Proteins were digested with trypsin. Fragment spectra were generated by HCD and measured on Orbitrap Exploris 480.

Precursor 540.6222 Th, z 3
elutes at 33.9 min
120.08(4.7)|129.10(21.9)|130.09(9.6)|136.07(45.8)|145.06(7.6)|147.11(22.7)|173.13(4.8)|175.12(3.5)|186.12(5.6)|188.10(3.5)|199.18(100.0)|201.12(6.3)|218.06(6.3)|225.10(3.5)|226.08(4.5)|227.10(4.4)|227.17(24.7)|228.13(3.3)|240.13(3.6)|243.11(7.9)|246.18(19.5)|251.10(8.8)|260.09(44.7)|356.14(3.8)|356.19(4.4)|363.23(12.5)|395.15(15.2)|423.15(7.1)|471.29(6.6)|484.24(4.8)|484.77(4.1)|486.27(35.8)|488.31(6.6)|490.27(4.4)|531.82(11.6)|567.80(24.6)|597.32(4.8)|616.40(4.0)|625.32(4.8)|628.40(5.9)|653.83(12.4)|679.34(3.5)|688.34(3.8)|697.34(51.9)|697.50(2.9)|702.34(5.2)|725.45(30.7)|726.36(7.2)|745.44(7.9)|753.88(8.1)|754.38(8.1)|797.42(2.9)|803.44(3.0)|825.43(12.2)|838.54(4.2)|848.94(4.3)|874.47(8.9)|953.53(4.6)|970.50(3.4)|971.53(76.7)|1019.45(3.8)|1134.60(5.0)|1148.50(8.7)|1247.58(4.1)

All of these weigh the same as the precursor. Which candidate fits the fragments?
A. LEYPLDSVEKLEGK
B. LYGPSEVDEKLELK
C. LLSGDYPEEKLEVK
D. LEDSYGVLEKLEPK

The answer is C. The counts of b and y ions that match are 2 for A, 3 for B, 14 for C and 2 for D.

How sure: firm
Labelled peaks:
129.10  y1-H2O
130.09  y1-NH3
136.07  imm. Y
145.06  SG internal
147.11  y1
173.13  LS-CO internal
199.18  a2
201.12  LS internal
227.10  PE internal
227.17  b2
246.18  y2
260.09  SGD internal
356.14  PEE internal
423.15  SGDY internal
484.24  PEEK internal
486.27  y8++
488.31  y4
567.80  y9++
597.32  PEEKL internal
616.40  y5
625.32  y10++
653.83  y11++
688.34  y12-H2O++
697.34  y12++
726.36  PEEKLE internal
745.44  y6
753.88  y13++
754.38  y13++ 13C
953.53  y8-H2O
971.53  y8
1134.60  y9